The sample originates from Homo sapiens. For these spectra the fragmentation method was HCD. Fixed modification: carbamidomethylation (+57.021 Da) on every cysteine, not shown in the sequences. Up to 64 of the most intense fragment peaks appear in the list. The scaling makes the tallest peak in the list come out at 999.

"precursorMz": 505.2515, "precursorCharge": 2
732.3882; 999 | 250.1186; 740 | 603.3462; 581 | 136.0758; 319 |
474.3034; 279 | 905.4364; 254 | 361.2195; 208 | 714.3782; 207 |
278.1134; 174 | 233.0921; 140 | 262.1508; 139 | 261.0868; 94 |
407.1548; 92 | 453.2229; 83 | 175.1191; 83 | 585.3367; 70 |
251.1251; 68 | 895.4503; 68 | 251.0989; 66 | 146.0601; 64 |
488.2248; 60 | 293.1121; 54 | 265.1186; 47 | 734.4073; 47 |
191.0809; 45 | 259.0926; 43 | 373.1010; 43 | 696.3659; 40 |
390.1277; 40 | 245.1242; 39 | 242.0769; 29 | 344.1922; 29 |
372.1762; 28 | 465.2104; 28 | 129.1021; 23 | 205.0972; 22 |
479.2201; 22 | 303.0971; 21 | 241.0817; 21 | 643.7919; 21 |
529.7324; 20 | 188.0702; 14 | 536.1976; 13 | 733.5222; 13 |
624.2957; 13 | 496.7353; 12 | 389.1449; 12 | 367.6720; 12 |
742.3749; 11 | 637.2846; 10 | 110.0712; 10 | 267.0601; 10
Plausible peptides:
- NYEEIVSR	confident
Precursor error: +0.8 ppm
Bond coverage: 7 of 7
Source protein: Epidermal growth factor-like protein 6 (EGFL6, Q8IUX8)
Location: 317-324
Fragment matches:
| m/z | ion |
|---|---|
| 732.3882 | y6 |
| 250.1186 | a2 |
| 603.3462 | y5 |
| 136.0758 | Imm-Y |
| 474.3034 | y4 |
| 361.2195 | y3 |
| 714.3782 | y6-H2O |
| 278.1134 | b2 |
| 262.1508 | y2 |
| 261.0868 | b2-NH3 |
| 407.1548 | b3 |
| 175.1191 | y1 |
| 585.3367 | y5-H2O |
| 895.4503 | y7 |
| 293.1121 | internal YE |
| 265.1186 | internal YE-CO |
| 259.0926 | internal EE |
| 390.1277 | b3-NH3 |
| 245.1242 | y2-NH3 |
| 344.1922 | y3-NH3 |
| 372.1762 | internal EEI |
| 241.0817 | internal EE-H2O |
| 536.1976 | b4 |
| 496.7353 | parent-NH3++ |
| 389.1449 | b3-H2O |